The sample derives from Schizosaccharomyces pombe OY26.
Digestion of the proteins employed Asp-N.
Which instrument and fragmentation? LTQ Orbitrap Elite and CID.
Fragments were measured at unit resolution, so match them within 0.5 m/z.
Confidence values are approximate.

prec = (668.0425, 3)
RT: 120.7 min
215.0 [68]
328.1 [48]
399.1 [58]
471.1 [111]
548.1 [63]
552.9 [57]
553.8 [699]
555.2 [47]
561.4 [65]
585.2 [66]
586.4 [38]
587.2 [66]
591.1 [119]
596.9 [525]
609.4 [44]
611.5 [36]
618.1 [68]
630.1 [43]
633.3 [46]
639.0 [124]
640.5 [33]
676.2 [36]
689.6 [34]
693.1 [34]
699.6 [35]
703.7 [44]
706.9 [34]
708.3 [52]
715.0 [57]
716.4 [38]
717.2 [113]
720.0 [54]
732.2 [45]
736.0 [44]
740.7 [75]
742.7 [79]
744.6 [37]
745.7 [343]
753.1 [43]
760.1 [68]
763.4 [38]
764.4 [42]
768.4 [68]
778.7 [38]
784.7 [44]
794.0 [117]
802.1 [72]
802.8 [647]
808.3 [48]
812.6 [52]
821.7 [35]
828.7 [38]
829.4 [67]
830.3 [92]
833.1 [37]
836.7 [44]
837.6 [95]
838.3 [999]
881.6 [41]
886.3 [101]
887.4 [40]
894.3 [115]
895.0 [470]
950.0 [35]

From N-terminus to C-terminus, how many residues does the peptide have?
The peptide is 18 residues long.

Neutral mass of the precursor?
2001.106 Da; that is (m/z − 1.00728) times 3.

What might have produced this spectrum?
#1 DVIANGQPLGRIVFKLFD (0.99)

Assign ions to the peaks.
838.3 y15 2+ | 802.8 y14 2+ | 596.9 y16 3+ | 895.0 y16 2+ | 745.7 y13 2+ | 717.2 y12 2+ | 886.3 y16-NH3 2+ | 215.0 b2 | 768.4 y6 | 399.1 b4 | 328.1 b3 | 881.6 y7